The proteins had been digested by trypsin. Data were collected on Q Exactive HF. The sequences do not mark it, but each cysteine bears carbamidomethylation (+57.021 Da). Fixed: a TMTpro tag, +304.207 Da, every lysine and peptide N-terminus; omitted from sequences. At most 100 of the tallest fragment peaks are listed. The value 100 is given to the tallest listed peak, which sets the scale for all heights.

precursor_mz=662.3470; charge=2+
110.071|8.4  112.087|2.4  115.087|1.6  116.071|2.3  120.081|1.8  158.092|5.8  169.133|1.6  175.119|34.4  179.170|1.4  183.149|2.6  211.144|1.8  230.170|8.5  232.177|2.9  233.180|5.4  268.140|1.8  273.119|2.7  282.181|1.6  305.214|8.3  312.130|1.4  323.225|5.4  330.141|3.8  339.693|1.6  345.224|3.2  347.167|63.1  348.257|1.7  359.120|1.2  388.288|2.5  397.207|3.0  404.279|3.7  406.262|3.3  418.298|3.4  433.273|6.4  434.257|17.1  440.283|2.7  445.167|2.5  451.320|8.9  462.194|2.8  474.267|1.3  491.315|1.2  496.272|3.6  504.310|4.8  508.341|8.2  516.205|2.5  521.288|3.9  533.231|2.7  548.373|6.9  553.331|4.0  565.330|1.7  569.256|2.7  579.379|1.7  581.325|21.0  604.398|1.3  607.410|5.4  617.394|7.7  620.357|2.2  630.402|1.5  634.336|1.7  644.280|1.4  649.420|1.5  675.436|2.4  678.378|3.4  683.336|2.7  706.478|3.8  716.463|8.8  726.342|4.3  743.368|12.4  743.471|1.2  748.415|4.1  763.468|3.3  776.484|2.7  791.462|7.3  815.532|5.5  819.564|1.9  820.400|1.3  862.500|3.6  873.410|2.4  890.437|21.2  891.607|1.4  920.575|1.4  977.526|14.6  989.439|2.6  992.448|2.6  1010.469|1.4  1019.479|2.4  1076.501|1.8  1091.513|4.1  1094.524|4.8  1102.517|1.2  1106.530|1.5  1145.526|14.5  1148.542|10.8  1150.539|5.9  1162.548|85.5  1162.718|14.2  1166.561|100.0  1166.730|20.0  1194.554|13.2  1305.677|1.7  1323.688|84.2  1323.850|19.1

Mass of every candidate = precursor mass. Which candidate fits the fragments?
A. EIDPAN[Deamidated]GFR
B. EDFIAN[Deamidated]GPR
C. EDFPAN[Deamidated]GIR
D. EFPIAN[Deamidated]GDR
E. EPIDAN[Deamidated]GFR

Option: D; peptide: EFPIAN[Deamidated]GDR. b and y ions matched to peaks: 3 for A, 3 for B, 4 for C, 12 for D and 3 for E.

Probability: 99%
Peak assignments: 1323.688 is prec, 347.167 is y3, 175.119 is y1, 890.437 is y8, 581.325 is b2, 434.257 is b1, 977.526 is b6, 743.368 is y7, 305.214 is whole tag, 791.462 is b4, 158.092 is y1-NH3, 726.342 is y7-NH3, 553.331 is a2, 330.141 is y3-NH3, 862.500 is b5, 678.378 is b3, 763.468 is a4, 406.262 is a1, 397.207 is int(PIAN[Deamidated]), 462.194 is y4, 273.119 is y2-NH3, 569.256 is int(PIAN[Deamidated]GD), 533.231 is y5, 445.167 is y4-NH3, 516.205 is y5-NH3, 112.087 is imm. R-NH3, 873.410 is y8-NH3, 120.081 is imm. F, 282.181 is int(PIA), 359.120 is int(AN[Deamidated]GD)